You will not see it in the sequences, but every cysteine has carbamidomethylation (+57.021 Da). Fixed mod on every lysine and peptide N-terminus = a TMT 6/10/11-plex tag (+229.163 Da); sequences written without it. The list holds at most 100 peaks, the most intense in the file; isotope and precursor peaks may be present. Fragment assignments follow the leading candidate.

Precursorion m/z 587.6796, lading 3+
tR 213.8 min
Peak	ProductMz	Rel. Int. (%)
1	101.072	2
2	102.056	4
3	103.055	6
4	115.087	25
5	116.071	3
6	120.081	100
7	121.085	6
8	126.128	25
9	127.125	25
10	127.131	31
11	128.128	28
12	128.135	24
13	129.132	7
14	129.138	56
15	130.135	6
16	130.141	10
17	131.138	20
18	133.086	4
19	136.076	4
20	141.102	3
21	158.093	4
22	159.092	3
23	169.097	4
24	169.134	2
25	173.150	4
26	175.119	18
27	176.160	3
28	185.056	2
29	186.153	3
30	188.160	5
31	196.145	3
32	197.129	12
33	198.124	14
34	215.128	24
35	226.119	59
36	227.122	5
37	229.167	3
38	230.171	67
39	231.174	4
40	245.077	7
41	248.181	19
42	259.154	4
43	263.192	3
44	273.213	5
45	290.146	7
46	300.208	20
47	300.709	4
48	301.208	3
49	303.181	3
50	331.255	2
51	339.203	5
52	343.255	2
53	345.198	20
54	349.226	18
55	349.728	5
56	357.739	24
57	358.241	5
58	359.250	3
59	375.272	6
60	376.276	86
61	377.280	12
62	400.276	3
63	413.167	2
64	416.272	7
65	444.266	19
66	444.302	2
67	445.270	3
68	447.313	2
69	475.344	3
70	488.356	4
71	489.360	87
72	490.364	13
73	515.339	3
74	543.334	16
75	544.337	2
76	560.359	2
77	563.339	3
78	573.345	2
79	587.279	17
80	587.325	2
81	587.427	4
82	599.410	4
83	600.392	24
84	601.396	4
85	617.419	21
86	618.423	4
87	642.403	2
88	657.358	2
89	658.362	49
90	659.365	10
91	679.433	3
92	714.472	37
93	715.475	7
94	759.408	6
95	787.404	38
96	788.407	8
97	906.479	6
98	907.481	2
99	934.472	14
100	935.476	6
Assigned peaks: 120.081 Imm-F, 489.360 y2, 376.276 y1, 230.171 whole tag, 226.119 internal PQ, 129.138 tag reporter, 658.362 b4, 787.404 b5, 714.472 y4, 127.131 tag reporter, 128.128 tag reporter, 127.125 tag reporter, 126.128 tag reporter, 357.739 y4²⁺, 600.392 y3-NH3, 128.135 tag reporter, 617.419 y3, 345.198 b1, 131.138 tag reporter, 444.266 b2, 349.226 y4-NH3²⁺, 543.334 b3, 934.472 b6, 198.124 internal PQ-CO, 490.364 y2 isotope, 377.280 y1 isotope, 130.141 tag reporter, 659.365 b4 isotope, 788.407 b5 isotope, 245.077 internal DE, 715.475 y4 isotope, 129.132 tag reporter, 416.272 a2, 906.479 a6, 759.408 a5, 121.085 Imm-F isotope, 130.135 tag reporter, 935.476 b6 isotope, 349.728 y4-NH3²⁺ isotope, 358.241 y4²⁺ isotope, 339.203 internal LPQ, 227.122 internal PQ isotope, 102.056 Imm-E, 618.423 y3 isotope, 231.174 whole tag isotope, 601.396 y3-NH3 isotope, 599.410 y3-H2O, 359.250 y1-NH3, 515.339 a3, 445.270 b2 isotope, 544.337 b3 isotope, 101.072 Imm-Q, 907.481 a6 isotope
Ranked matches:
1) DVVDEFLPQLK	confident
PTMs: only the fixed ones | Chemical formula: C76[13C]8H135N15[15N]2O23 | Monoisotopic mass: 1760.0126 Da | Precursor error: +2.5 ppm | Intensity explained: 80% | Backbone bonds with an ion: 10 of 10 | Source protein: Uncharacterized protein (EMIHUDRAFT_200099, R1FKM7) | Organism: Emiliania huxleyi | Neutral mass: 1760.017 Da | Termini: one end was not made by the enzyme

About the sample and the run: organism=Emiliania huxleyi. The proteins underwent trypsin digestion. Spectra from Q Exactive HF, fragmentation method HCD.